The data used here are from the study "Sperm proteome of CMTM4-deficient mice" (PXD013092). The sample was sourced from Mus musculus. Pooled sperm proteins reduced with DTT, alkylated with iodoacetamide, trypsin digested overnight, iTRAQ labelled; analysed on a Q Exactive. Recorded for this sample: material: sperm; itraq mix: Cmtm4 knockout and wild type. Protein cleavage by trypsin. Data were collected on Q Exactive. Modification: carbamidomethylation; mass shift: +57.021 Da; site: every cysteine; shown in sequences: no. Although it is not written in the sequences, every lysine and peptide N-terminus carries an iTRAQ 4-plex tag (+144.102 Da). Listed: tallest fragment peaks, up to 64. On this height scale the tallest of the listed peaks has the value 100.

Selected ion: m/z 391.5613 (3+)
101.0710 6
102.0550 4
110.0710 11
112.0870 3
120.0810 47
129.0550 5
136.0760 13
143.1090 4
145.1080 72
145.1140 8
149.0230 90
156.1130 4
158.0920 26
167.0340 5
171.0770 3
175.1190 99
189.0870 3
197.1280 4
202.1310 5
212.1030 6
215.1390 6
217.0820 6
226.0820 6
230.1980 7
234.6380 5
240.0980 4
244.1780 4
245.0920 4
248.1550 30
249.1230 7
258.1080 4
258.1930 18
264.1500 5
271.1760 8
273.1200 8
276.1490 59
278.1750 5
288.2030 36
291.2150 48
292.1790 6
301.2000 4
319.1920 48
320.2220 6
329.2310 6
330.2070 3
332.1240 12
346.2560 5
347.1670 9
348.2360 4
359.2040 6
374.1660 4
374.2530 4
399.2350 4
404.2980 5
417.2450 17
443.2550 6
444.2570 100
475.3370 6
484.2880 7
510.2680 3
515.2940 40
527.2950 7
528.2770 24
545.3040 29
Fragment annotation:
* 175.1190 = y1
* 288.2030 = y2
* 417.2450 = y3
* 545.3040 = y4
* 258.1930 = b1
* 329.2310 = b2
* 444.2570 = b3
* 515.2940 = b4
* 158.0920 = y1-17
* 271.1760 = y2-17
* 399.2350 = y3-18
* 527.2950 = y4-18
* 528.2770 = y4-17
* 264.1500 = y4-18^2
* 230.1980 = a1
* 240.0980 = int(QE-18)
* 258.1080 = int(QE)
* 101.0710 = imm(Q)
* 102.0550 = imm(E)
* 112.0870 = imm(R-17)
* 145.1080 = cleaved tag
Top candidate: LADALQELR
How sure: almost certain
Modified residues: only the fixed ones
Precursor error: -5.3 ppm
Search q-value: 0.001
Organism: Mus musculus
Order taken from the database: none